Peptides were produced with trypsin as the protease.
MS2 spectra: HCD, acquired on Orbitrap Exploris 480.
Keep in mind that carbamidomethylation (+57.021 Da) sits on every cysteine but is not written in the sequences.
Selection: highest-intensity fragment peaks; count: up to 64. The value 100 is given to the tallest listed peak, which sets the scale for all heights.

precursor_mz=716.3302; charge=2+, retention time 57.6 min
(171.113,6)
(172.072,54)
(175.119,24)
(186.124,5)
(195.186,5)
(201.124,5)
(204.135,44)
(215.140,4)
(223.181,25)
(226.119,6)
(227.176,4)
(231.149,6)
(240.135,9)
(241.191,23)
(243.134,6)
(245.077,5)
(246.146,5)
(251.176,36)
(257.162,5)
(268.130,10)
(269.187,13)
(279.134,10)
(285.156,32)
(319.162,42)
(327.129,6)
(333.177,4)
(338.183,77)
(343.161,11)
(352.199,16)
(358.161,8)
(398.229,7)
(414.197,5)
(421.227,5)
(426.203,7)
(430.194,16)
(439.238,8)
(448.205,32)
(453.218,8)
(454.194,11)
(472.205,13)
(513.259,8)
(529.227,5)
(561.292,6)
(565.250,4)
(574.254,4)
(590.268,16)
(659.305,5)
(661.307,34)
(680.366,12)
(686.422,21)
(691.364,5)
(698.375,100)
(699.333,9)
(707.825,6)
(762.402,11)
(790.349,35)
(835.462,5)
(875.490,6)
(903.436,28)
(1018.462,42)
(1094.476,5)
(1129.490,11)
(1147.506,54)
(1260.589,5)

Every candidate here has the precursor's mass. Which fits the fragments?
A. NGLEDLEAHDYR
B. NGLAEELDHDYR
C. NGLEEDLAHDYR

Option: A; peptide: NGLEDLEAHDYR. Matching b and y ions: 16 for A, 11 for B and 14 for C.

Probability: 99%
Assignments: 171.113 internal GL, 172.072 b2, 175.119 y1, 215.140 internal LE-CO, 243.134 internal LE, 245.077 internal ED, 257.162 a3, 268.130 b3-NH3, 285.156 b3, 338.183 y2, 358.161 internal LED, 414.197 b4, 529.227 b5, 565.250 y9-H2O^2+, 574.254 y9^2+, 590.268 y4, 659.305 y11^2+, 661.307 y5, 790.349 y6, 903.436 y7, 1018.462 y8, 1094.476 b10, 1129.490 y9-H2O, 1147.506 y9, 1260.589 y10